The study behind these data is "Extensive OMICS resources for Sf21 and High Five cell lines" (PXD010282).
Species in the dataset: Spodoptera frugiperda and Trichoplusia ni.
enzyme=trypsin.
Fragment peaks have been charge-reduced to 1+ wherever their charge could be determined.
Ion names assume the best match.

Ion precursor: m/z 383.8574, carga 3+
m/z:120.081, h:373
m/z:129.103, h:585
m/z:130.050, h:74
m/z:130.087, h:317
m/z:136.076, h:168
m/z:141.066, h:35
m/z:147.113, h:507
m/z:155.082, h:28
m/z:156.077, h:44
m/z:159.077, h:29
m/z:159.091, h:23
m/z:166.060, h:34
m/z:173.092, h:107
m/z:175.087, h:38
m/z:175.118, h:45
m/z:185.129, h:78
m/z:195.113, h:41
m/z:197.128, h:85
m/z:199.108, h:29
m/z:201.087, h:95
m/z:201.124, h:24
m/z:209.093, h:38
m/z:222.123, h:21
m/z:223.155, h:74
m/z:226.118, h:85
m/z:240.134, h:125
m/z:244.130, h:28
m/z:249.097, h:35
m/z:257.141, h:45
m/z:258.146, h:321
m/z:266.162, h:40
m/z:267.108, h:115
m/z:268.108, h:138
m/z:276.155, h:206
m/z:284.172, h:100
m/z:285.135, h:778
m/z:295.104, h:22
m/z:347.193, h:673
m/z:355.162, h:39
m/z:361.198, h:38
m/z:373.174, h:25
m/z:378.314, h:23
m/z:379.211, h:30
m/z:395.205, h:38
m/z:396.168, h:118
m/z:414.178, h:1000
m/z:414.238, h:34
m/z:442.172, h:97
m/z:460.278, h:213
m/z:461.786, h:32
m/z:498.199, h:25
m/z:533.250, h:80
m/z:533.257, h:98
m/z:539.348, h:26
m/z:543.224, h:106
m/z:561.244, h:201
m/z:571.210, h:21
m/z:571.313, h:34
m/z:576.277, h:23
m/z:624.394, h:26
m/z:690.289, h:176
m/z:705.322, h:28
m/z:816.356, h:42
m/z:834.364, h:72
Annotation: 147.113 [y1 +K] | 276.155 [y2 +E] | 347.193 [y3 +A] | 460.278 [y4 +I] | 285.135 [b2 +FH] | 414.178 [b3 +E] | 561.244 [b4 +F] | 690.289 [b5 +E] | 129.103 [y1-H2O] | 130.087 [y1-NH3] | 258.146 [y2-H2O] | 571.313 [y5-H2O] | 396.168 [b3-H2O] | 257.141 [a2] | 533.250 [a4] | 173.092 [internal AE-CO] | 185.129 [internal IA] | 201.087 [internal AE] | 249.097 [internal HE-H2O] | 267.108 [internal HE] | 543.224 [internal HEFE] | 120.081 [imm. F]
Peptide call: FHEFEIAEK [0.99]
Modified residues: none
Monoisotopic mass: 1148.5502 Da
Precursor error: +0.1 ppm
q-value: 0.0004
Measured neutral mass: 1148.550 Da
Order taken from the database: F1-H2